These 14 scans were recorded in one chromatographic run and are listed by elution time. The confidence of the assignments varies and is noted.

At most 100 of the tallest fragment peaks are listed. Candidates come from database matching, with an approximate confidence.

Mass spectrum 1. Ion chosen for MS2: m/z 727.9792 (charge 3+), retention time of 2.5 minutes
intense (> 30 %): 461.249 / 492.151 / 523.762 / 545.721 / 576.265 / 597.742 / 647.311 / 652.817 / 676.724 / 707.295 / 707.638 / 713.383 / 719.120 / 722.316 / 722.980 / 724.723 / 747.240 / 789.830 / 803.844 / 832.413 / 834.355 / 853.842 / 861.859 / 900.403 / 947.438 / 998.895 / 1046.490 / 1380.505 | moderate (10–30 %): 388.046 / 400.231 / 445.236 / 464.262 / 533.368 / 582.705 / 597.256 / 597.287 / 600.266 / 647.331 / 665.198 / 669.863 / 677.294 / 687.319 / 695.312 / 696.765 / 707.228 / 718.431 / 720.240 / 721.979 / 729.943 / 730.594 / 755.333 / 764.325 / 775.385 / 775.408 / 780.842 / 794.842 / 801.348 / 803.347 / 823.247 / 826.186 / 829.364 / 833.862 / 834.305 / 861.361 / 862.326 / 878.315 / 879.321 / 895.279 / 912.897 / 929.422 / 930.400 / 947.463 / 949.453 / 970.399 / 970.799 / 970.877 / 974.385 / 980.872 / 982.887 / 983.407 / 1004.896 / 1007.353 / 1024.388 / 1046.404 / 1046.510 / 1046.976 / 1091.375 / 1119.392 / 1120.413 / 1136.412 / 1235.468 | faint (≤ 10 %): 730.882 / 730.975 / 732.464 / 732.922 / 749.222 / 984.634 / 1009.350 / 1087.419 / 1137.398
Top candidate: (+57.02)-KGTGDC(+57.02)SDEEVDGKADGADAK, very weak, 30% / K(+57.02)GTGDC(+57.02)SDEEVDGKADGADAK, very weak, 20% / KGTGD(+57.02)C(+57.02)SDEEVDGKADGADAK, very weak, 10% / KGTGDC(+57.02)SD(+57.02)EEVDGKADGADAK, very weak, 10%
These differ only in where the modification sits.
Ion assignments (best match): y11++ at 523.76; y6 at 576.27; y7 at 647.31; prec-H2O+++ at 721.98; prec-NH3+++ at 722.32; y8 at 775.39; b15-H2O++ at 794.84; b15++ at 803.84; y9 at 832.41; y16++ at 833.86; b16++ at 861.36; b8 at 878.32; b8 13C at 879.32; y10-H2O at 929.42; y10-NH3 at 930.40; y10 at 947.44; y19++ at 970.40; b19-NH3++ at 974.39; b19++ at 982.89; y20++ at 998.90; y11 at 1046.51; b10-NH3 at 1119.39; b10 at 1136.41; b11 at 1235.47

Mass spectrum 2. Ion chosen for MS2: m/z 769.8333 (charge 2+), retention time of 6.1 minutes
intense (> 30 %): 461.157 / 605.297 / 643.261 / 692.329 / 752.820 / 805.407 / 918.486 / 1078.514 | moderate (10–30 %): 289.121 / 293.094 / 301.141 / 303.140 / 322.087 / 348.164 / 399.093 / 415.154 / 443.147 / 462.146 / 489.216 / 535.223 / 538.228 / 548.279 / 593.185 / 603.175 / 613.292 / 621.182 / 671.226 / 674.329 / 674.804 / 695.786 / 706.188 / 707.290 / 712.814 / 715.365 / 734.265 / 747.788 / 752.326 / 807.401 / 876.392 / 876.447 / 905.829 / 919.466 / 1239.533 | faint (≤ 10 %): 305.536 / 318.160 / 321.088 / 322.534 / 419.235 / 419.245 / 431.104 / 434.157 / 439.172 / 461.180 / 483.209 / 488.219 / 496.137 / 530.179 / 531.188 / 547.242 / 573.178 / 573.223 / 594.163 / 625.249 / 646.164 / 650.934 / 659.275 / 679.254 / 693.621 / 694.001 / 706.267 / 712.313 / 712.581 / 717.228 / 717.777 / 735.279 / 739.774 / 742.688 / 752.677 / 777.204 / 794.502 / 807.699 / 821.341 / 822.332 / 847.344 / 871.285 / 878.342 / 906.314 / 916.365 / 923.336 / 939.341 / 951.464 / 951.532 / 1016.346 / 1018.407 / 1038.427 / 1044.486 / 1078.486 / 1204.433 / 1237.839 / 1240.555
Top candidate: (+57.02)-DQC(+57.02)C(+57.02)IISGESGAGK, very weak, 20% / D(+57.02)QC(+57.02)C(+57.02)IISGESGAGK, very weak, 10%
These differ only in where the modification sits.
Ion assignments (best match): internal C(+57.02)C(+57.02)I at 434.16; internal C(+57.02)C(+57.02)II at 547.24; a4 at 593.19; b4-H2O at 603.18; y7 at 605.30; b4 at 621.18; y13-H2O++ at 674.80; y8 at 692.33; a5 at 706.27; b5-NH3 at 717.23; b5 at 734.27; y9 at 805.41; b6 at 847.34; b7-H2O at 916.37; y10 at 918.49; y11 at 1078.51

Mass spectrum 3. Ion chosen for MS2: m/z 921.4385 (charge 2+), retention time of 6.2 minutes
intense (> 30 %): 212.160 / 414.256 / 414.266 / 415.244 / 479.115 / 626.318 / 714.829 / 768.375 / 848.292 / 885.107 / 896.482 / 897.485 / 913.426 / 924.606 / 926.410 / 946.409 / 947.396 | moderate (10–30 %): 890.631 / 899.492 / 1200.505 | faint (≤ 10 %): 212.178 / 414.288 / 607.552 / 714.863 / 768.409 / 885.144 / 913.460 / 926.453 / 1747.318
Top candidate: unassigned

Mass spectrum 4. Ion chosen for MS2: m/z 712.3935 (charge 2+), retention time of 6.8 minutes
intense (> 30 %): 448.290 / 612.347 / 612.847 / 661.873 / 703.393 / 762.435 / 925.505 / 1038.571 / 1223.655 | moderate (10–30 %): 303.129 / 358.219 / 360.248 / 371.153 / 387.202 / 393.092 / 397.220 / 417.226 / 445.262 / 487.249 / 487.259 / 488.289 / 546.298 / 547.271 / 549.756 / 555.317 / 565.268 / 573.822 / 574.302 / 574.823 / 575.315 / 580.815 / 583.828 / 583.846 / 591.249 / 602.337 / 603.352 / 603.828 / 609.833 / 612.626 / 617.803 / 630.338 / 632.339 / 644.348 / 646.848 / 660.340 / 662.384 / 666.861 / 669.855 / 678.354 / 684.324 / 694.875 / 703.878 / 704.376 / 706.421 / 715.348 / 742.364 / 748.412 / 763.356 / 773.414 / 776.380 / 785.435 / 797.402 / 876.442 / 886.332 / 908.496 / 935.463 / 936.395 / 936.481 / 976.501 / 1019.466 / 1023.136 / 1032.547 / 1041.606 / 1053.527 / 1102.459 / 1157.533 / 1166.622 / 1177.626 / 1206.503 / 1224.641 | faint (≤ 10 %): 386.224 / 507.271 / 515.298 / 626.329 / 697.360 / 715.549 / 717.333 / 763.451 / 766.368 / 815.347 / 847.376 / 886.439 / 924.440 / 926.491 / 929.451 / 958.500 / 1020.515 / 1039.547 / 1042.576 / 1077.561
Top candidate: TVGQLYKE(+57.02)SLTK, weak, 45% / TVGQLYK(+57.02)ESLTK, very weak, 25%
These differ only in where the modification sits.
Ion assignments (best match): y9-H2O++ at 574.82; y9-NH3++ at 575.32; y9++ at 583.83; y10-NH3++ at 603.83; y10++ at 612.35; b11-H2O++ at 630.34; b6-H2O at 644.35; y11++ at 661.87; prec-H2O++ at 703.39; prec-NH3++ at 703.88; prec-NH3++ 13C at 704.38; y6 at 762.44; b7-NH3 at 773.41; y7 at 925.51; b8-H2O at 958.50; b8 at 976.50; y8 at 1038.57; y9 at 1166.62; y10 at 1223.66

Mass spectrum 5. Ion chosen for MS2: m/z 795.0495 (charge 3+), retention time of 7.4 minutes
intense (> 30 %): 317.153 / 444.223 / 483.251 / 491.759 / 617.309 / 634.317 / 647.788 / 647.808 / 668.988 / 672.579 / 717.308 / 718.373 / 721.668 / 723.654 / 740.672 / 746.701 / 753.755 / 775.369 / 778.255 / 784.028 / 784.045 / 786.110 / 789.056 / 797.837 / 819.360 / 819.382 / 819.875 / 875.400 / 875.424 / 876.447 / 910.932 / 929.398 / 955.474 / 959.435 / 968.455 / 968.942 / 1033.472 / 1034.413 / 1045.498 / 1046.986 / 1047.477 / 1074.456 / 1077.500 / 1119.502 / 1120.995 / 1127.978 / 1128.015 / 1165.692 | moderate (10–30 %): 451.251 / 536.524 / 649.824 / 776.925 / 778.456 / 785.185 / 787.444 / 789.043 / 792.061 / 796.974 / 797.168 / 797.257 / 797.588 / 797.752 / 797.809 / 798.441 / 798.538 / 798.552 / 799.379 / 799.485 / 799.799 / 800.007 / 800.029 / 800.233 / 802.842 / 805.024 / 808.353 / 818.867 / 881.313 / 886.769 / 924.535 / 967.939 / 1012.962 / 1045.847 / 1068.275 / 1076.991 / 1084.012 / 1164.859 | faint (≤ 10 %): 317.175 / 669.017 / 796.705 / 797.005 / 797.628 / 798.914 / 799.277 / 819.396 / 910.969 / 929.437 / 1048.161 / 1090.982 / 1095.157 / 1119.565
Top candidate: unknown

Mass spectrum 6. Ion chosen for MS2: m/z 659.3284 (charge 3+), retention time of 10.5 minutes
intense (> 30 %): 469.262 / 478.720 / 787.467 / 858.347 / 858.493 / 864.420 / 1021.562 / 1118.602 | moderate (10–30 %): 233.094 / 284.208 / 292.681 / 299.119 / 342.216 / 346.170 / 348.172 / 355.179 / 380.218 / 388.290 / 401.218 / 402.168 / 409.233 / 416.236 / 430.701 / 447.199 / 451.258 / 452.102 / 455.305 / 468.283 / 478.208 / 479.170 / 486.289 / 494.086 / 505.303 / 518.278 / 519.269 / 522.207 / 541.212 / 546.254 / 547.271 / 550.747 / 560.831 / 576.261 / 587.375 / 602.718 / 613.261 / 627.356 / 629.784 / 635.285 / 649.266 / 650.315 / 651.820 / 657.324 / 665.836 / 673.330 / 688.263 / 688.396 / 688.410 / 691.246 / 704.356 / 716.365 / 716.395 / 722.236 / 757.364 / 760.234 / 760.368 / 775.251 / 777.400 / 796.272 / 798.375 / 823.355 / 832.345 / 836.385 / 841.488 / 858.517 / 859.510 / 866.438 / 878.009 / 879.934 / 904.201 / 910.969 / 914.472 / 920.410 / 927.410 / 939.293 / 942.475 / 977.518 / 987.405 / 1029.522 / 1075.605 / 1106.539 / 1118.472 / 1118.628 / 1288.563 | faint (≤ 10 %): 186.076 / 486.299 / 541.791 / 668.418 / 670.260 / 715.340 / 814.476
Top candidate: (+57.02)-RPSANC(+57.02)DPYAVTEAIVR, very weak, 30%
Ion assignments: b8++ at 478.21; y6 at 688.40; y7 at 787.47; y8-NH3 at 841.49; b7 at 858.35; y8 at 858.49; y9 at 1021.56; b9 at 1118.47; y10 at 1118.63; b11 at 1288.56

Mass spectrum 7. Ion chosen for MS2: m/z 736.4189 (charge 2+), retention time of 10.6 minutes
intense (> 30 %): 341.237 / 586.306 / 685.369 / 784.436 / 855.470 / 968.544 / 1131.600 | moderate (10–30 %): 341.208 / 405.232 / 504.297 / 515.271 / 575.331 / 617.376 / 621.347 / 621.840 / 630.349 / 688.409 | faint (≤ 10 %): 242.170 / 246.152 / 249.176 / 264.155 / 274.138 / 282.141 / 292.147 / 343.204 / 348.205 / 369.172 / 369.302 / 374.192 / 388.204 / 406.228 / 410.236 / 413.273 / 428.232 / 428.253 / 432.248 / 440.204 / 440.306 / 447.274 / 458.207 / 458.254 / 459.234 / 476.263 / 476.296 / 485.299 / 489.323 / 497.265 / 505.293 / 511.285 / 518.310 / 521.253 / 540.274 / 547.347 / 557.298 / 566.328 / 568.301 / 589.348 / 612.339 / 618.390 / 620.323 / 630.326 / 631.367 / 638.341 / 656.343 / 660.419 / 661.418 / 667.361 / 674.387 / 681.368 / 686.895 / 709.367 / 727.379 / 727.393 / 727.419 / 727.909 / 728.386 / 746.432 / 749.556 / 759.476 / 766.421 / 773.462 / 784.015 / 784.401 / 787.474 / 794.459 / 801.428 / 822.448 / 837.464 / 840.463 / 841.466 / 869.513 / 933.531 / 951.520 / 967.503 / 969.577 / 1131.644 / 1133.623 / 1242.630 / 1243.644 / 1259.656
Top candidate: VIQYLAVVASSH(+57.02)K, moderate, 70%
Ion assignments: y3 at 428.23; y9-NH3++ at 476.26; y10-H2O++ at 557.30; y5 at 586.31; b5 at 617.38; y11-H2O++ at 621.35; y11-NH3++ at 621.84; y11++ at 630.35; y6-H2O at 667.36; y6 at 685.37; y12++ at 686.90; b6 at 688.41; prec-H2O++ at 727.42; prec-NH3++ at 727.91; y7-H2O at 766.42; y7 at 784.44; b7 at 787.47; y8-H2O at 837.46; y8 at 855.47; b8-NH3 at 869.51; y9-NH3 at 951.52; y9 at 968.54; y10 at 1131.60; b11 at 1131.64; y11-NH3 at 1242.63; y11 at 1259.66

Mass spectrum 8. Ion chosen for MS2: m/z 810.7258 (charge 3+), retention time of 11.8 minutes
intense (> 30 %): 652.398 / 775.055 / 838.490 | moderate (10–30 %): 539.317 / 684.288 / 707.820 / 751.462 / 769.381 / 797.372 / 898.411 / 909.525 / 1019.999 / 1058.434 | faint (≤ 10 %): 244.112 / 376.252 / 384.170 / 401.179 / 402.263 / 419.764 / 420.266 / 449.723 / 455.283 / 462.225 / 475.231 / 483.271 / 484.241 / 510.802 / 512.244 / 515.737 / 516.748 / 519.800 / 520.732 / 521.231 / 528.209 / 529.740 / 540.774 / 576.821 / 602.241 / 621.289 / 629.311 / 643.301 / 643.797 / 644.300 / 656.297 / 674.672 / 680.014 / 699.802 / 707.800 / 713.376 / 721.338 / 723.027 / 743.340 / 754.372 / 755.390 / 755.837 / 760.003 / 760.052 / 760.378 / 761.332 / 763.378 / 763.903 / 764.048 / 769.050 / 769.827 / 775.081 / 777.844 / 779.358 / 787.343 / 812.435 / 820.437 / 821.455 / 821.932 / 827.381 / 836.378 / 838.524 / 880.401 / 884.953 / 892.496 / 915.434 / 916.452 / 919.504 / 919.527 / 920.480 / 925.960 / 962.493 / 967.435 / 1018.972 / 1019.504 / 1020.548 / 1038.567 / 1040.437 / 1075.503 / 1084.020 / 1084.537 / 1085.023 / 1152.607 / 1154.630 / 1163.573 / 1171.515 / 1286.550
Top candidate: KAEDM(+15.99)AELTC(+57.02)LNEASVLHNLR, very strong, 99%
Ion assignments: y5 at 652.40; y12++ at 713.38; y6 at 751.46; y13-NH3++ at 755.39; b13++ at 761.33; y13++ at 763.90; y14++ at 820.44; y7-NH3 at 821.46; y7 at 838.49; y15++ at 884.95; y8-NH3 at 892.50; y8 at 909.53; y16++ at 920.48; y9-H2O at 1020.55; y9 at 1038.57; y10 at 1152.61

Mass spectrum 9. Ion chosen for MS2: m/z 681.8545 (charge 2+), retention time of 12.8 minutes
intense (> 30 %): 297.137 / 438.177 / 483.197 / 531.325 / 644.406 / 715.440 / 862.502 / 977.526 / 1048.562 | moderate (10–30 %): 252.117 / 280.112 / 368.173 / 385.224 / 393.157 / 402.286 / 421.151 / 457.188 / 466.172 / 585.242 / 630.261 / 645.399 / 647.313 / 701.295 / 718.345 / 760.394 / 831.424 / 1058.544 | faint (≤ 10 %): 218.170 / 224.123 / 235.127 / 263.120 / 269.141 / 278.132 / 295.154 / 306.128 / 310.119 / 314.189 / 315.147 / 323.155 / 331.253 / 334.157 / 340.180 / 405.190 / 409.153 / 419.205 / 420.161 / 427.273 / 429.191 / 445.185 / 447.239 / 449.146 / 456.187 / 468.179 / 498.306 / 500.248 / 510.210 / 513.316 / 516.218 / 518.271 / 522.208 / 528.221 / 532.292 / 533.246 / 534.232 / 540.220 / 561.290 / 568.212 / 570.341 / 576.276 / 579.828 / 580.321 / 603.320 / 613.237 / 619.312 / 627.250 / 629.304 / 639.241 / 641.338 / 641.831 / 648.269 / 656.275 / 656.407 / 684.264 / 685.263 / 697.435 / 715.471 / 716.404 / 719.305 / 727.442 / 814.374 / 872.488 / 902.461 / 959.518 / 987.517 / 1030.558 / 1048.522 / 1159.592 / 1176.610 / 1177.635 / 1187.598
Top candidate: (+57.02)-EQADFAIEALAK, weak, 40% / (+57.02)-EQADFALEALAK, weak, 40% / E(+57.02)QADFAIEALAK, very weak, 5%
Ion assignments (best match): y6-NH3++ at 314.19; b5-H2O at 630.26; y6 at 644.41; b5 at 648.27; y7-H2O at 697.44; b6-H2O at 701.30; y7 at 715.44; b6 at 719.31; b7-H2O at 814.37; y8 at 862.50; y9-H2O at 959.52; y9 at 977.53; y10-H2O at 1030.56; y10 at 1048.56; y11-NH3 at 1159.59; y11 at 1176.61

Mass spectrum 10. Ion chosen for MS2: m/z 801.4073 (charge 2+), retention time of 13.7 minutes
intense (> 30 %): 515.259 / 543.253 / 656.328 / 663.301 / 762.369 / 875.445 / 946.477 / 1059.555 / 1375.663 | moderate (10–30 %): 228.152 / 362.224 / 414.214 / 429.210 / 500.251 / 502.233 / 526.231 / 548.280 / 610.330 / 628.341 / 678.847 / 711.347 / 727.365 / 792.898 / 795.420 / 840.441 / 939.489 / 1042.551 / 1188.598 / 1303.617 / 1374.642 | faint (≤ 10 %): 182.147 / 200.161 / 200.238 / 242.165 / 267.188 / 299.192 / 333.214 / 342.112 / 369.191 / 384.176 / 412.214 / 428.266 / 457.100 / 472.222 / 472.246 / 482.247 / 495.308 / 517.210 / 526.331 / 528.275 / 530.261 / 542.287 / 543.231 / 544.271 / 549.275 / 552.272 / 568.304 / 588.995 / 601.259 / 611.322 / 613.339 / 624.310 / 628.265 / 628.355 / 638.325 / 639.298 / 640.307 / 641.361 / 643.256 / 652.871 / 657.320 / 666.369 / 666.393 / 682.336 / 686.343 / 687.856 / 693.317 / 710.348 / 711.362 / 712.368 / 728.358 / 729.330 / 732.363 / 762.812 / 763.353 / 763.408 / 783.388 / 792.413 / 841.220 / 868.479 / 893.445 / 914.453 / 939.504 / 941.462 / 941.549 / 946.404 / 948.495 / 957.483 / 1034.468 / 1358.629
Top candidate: (+57.02)-GLADELALVDADTNK, moderate, 65%
Ion assignments: y5-H2O at 530.26; b5 at 543.23; b6-H2O at 638.33; b6 at 656.33; y6 at 663.30; y13-H2O++ at 678.85; b7 at 727.37; y7 at 762.37; prec-H2O++ at 792.41; prec-NH3++ at 792.90; b8 at 840.44; y8 at 875.45; b9 at 939.50; y9 at 946.48; y10-NH3 at 1042.55; y10 at 1059.56; y11 at 1188.60; y12 at 1303.62; y13 at 1374.64

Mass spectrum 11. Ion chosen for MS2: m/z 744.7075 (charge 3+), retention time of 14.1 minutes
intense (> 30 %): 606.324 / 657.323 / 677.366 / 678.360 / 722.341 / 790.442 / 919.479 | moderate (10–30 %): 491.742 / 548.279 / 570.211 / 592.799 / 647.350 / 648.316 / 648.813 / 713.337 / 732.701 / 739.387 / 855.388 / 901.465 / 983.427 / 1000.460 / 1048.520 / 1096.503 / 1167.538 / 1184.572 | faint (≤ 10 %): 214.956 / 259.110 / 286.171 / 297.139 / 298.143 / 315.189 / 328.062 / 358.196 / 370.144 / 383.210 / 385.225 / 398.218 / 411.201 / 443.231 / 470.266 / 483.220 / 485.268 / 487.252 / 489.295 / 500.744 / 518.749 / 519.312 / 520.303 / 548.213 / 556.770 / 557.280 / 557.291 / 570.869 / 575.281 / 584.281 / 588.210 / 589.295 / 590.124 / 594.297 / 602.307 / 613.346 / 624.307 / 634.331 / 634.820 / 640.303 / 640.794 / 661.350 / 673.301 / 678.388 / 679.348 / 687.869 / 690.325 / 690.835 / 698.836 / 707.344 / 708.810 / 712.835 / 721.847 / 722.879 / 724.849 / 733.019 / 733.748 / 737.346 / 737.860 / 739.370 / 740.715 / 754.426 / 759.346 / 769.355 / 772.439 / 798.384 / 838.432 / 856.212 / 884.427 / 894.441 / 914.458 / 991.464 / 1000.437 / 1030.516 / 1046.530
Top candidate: (+57.02)-QADLEKEELAEELASSLSGR, very weak, 10% / QADLEKEE(+57.02)LAEELASSLSGR, very weak, 10% / QADLEKE(+57.02)ELAEELASSLSGR, very weak, 10% / QADLEK(+57.02)EELAEELASSLSGR, very weak, 5%
These differ only in where the modification sits.
Ion assignments (best match): b8++ at 500.74; b9-H2O++ at 548.28; b9++ at 557.28; b10-NH3++ at 584.28; y6-NH3 at 589.30; b10++ at 592.80; y6 at 606.32; b11-H2O++ at 648.32; b11-NH3++ at 648.81; b11++ at 657.32; y7 at 677.37; b12-H2O++ at 712.84; b12-NH3++ at 713.34; b12++ at 721.85; y14-NH3++ at 737.35; y8-H2O at 772.44; y8 at 790.44; y9-H2O at 901.47; y9 at 919.48; b8-NH3 at 983.43; b8 at 1000.46; y10-H2O at 1030.52; y10 at 1048.52; b9-NH3 at 1096.50; b10-NH3 at 1167.54; b10 at 1184.57

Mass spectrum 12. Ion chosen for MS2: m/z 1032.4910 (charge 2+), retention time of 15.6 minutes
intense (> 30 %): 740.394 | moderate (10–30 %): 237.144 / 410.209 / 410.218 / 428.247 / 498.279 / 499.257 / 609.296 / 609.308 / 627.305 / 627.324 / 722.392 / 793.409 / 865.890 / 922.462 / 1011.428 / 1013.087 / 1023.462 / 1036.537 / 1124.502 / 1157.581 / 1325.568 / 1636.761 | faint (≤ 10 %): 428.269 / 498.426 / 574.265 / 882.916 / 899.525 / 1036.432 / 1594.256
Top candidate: (+57.02)-ELQAQIAELQEDFESEK, very weak, 35%
Ion assignments: b3-H2O at 410.21; b4 at 499.26; b5-H2O at 609.30; b5 at 627.31; b6-H2O at 722.39; b6 at 740.39; b7-H2O at 793.41; y15++ at 882.92; b8-H2O at 922.46; y8 at 1011.43; b9-NH3 at 1036.54; y9 at 1124.50; y14 at 1636.76

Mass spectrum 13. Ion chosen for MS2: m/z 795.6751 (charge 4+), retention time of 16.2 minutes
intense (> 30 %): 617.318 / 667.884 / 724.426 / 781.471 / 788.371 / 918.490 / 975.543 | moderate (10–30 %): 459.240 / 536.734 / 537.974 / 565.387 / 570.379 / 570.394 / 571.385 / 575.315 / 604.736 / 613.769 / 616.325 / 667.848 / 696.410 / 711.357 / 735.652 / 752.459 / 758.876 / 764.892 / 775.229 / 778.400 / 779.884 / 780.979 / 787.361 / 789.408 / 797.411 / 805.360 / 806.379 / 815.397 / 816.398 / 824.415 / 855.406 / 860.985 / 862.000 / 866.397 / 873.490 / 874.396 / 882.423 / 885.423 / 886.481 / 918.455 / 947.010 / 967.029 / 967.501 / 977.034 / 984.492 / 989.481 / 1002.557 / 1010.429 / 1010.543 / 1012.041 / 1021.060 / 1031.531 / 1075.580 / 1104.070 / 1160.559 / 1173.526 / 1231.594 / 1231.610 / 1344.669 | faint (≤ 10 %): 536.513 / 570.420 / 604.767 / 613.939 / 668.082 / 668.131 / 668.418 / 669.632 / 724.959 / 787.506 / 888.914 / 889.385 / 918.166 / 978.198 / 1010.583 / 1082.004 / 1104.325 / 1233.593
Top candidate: KDGSASGTTLLEALDC(+57.02)ILPPTRPTDK(+57.02)PLR, very weak, 30% / KDGSASGTTLLEALDC(+57.02)ILPPTRPTD(+57.02)KPLR, very weak, 10%
These differ only in where the modification sits.
Ion assignments (best match): y4 at 570.38; y11++ at 667.88; y12++ at 724.43; y13++ at 780.98; b9-H2O at 787.36; b9 at 805.36; y14++ at 860.99; b10 at 918.46; y15++ at 918.49; y17++ at 1010.54; b11 at 1031.53; b12 at 1160.56; b13 at 1231.61

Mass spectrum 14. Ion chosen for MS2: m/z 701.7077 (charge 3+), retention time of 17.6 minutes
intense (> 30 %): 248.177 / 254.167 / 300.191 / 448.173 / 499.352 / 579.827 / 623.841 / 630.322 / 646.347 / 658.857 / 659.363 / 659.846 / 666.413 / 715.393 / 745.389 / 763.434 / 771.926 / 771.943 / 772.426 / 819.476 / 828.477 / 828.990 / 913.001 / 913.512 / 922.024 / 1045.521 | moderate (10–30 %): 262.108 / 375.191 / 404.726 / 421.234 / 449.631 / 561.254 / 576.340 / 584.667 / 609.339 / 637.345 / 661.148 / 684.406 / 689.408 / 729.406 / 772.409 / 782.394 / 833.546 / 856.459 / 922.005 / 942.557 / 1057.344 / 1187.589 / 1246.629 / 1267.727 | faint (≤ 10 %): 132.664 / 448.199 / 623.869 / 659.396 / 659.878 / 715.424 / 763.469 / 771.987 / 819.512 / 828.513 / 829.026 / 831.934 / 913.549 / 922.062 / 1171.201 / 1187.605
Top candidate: no peptide assigned

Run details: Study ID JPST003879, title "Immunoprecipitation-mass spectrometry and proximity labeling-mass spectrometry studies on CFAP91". Sample source (organism): Mus musculus. The study asks which proteins interact with or lie close to the radial spoke 3 protein CFAP91 in mouse testis and sperm. Testis lysates from wild-type mice and from Cfap91 knockout mice rescued with a CFAP91-BioID2-3xFLAG transgene were immunoprecipitated with anti-FLAG. Sperm from the same genotypes were biotin-labelled and streptavidin pull-downs were analysed by LC-MS/MS. The sample: method: nanoLC-MS/MS, timsTOF Pro. Cleavage enzyme: trypsin.